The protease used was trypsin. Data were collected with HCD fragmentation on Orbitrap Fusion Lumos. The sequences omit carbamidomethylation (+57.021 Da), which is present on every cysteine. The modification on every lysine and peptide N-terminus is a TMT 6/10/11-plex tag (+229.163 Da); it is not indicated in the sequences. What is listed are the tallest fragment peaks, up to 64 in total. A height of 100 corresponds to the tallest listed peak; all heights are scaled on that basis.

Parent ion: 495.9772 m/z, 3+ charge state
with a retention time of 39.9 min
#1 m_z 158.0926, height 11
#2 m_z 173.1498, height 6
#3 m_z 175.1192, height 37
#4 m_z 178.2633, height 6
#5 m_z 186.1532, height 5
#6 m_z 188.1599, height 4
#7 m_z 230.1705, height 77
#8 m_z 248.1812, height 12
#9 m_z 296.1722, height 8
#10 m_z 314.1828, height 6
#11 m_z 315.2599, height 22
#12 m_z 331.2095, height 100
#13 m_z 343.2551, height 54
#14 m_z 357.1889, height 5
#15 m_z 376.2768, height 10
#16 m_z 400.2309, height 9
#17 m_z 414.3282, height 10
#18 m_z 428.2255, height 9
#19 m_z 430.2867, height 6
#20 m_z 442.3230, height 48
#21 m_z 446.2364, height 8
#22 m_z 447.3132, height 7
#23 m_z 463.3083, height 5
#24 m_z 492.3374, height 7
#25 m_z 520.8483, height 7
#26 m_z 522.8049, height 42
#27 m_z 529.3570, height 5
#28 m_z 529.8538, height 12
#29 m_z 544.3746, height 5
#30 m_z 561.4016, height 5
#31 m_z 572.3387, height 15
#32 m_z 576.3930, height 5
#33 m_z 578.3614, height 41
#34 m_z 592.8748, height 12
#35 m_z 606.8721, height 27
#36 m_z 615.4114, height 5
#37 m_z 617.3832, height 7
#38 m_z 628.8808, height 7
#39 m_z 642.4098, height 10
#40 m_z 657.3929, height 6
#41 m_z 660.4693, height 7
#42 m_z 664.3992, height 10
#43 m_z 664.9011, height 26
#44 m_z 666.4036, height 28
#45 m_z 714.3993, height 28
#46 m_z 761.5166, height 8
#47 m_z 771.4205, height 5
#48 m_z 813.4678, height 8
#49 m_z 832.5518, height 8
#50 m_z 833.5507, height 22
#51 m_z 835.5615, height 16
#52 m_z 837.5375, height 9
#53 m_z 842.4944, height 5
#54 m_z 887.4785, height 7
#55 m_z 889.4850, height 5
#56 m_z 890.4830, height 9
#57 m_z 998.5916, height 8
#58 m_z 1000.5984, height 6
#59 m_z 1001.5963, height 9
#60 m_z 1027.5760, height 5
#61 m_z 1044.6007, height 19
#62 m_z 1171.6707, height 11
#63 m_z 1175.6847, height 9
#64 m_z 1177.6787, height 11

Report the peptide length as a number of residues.
Residues: 10.

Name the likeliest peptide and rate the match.
LVPSKGN(deam)GVR
Est. probability: 99%

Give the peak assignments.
{"y1": 175.1192, "y3": 331.2095, "y4": 446.2364, "y8": 1044.6007, "y8 2+": 522.8049, "y9 2+": 572.3387, "b1": 343.2551, "b2": 442.3230, "b5 2+": 492.3374, "b6 2+": 520.8483, "b7 2+": 578.3614, "b8 2+": 606.8721, "y1-NH3": 158.0926, "y3-NH3": 314.1828, "y4-H2O": 428.2255, "y8-NH3": 1027.5760, "a1": 315.2599, "a2": 414.3282, "internal PSKGN(deam)": 714.3993, "internal PSKGN(deam)G": 771.4205, "cleaved tag": 230.1705}

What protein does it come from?
C-1-tetrahydrofolate synthase, cytoplasmic (H671_5g14786, A0A061HZ51), residues 490 to 499; the same sequence is also encoded elsewhere (other genes: 2).

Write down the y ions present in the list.
y1, y3, y4, y8 and y9.

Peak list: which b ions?
b1, b2, b5, b6, b7 and b8.

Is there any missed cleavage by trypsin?
Yes; the enzyme missed 1, after K5.